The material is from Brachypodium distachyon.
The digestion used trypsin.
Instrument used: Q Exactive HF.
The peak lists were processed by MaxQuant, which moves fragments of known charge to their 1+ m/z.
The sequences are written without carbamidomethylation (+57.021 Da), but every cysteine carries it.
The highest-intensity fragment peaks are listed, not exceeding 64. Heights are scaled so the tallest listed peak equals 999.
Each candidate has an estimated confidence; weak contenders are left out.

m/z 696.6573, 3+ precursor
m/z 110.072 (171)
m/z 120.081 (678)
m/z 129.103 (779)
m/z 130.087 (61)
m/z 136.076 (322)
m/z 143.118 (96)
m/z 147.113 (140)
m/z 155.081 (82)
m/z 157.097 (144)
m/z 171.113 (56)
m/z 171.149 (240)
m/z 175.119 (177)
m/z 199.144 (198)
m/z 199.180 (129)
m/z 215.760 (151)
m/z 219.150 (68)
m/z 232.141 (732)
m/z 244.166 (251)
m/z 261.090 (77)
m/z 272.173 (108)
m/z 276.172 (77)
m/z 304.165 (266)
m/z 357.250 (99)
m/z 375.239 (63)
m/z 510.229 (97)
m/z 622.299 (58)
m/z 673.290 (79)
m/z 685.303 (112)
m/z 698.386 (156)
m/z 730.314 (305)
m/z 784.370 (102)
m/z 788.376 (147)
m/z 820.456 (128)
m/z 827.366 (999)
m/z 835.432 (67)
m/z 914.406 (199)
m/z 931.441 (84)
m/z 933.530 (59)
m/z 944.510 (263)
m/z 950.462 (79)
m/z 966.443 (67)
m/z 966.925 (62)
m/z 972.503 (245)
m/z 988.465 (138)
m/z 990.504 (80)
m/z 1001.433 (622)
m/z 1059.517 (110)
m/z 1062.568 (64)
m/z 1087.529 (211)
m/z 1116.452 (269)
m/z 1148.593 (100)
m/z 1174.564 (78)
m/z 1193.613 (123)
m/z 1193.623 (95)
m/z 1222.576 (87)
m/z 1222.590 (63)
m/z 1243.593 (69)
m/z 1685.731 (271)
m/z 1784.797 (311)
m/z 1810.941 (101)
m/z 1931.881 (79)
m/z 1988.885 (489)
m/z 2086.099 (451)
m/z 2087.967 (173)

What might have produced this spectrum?
  VGFVFREHN(deam)SSPGYYDGR (prob. 99%)

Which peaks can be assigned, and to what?
| m/z | ion |
|---|---|
| 175.119 | y(1) |
| 232.141 | y(2) |
| 510.229 | y(4) |
| 673.290 | y(5) |
| 730.314 | y(6) |
| 827.366 | y(7) |
| 914.406 | y(8) |
| 1001.433 | y(9) |
| 1116.452 | y(10) |
| 1685.731 | y(14) |
| 1784.797 | y(15) |
| 1931.881 | y(16) |
| 966.443 | y(16)++ |
| 1988.885 | y(17) |
| 157.097 | b(2) |
| 304.165 | b(3) |
| 972.503 | b(8) |
| 1087.529 | b(9) |
| 1174.564 | b(10) |
| 1243.593 | b(11)-H2O |
| 622.299 | b(11)-H2O++ |
| 129.103 | a(2) |
| 276.172 | a(3) |
| 944.510 | a(8) |
| 2087.967 | p |
| 155.081 | internal-PG |
| 110.072 | immonium H |
| 120.081 | immonium F |
| 136.076 | immonium Y |

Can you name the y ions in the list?
y1, y2, y4, y5, y6, y7, y8, y9, y10, y14, y15, y16 and y17.

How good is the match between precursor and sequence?
The calculated m/z comes out at 696.6572, for an error of +0.2 ppm.